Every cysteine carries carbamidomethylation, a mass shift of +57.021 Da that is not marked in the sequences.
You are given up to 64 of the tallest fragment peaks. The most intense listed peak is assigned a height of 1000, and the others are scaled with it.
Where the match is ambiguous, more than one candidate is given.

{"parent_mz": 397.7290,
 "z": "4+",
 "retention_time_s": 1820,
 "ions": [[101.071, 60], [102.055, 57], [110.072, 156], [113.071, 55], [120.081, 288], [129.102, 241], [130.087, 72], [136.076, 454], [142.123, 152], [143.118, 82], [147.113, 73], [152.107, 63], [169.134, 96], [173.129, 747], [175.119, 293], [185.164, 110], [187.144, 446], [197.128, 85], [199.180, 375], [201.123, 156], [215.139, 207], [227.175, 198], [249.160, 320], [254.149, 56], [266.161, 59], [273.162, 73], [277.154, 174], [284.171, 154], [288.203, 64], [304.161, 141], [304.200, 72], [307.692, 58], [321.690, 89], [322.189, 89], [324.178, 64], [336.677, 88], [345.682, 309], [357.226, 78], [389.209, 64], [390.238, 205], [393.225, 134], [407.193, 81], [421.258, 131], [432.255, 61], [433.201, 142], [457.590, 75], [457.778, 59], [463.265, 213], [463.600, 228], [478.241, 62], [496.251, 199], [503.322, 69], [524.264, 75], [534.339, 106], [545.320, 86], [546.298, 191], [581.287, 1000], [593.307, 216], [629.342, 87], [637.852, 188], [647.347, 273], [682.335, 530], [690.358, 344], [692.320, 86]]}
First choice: SLIQRFPVTNKER
Assignment confidence: 0.99
Also possible: none
Elemental formula: C70H118N22O20
Theoretical neutral mass: 1586.8893 Da
Matched intensity: 29%
Protein match: 3'-5' RNA helicase YTHDC2 (YTHDC2, Q9H6S0)
Organism: Homo sapiens
Precursor neutral mass: 1586.887 Da
Order taken from the database: S1-L2, Q4-V8
Peaks accounted for:
173.129 a2
175.119 y1
120.081 imm(F)
647.347 y5
463.600 y11+++ isotope
463.265 y11+++
546.298 y4
637.852 y10++
201.123 b2
304.161 y2
393.225 precursor-H2O++++
629.342 y5-H2O
545.320 int. IQRF
324.178 y5++
432.255 y3
101.071 imm(Q)
102.055 imm(E)

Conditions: Origin (species): Homo sapiens. Conditions of this sample: strain: HEK293T; medium: DMEM with 10% fetal calf serum and 2 mM glutamine; method: Q Exactive, HCD, label-free. The proteins underwent trypsin digestion. The fragments were produced by HCD.